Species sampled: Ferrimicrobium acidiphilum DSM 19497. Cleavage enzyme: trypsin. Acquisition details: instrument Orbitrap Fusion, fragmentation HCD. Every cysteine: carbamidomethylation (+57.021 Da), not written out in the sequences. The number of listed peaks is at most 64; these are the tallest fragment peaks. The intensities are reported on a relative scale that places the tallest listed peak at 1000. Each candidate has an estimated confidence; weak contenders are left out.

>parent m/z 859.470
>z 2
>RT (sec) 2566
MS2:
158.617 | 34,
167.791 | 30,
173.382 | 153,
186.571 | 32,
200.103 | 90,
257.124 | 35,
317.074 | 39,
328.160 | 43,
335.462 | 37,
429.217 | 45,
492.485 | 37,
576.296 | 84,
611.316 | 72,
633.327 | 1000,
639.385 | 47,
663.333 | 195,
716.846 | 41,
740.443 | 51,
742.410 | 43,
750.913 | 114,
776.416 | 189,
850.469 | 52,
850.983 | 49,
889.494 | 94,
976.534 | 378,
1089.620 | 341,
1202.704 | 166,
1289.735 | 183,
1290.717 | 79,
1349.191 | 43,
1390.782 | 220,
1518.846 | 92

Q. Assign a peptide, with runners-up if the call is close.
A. AQQTSLLSLLSTQEAK (near certain, 99%)

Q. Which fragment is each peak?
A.
* 200.103 = b2
* 257.124 = int. QQ
* 328.160 = b3
* 429.217 = b4
* 576.296 = y5
* 611.316 = b6-H2O
* 663.333 = y6
* 742.410 = b7
* 750.913 = y14-H2O^2
* 776.416 = y7
* 850.469 = p-H2O^2
* 889.494 = y8
* 976.534 = y9
* 1089.620 = y10
* 1202.704 = y11
* 1289.735 = y12
* 1390.782 = y13
* 1518.846 = y14

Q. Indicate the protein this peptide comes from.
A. Peptidase family M23 (FEAC_03180, A0A0D8FXR9), residues 170 to 185.

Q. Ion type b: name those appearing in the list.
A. b2, b3, b4 and b7.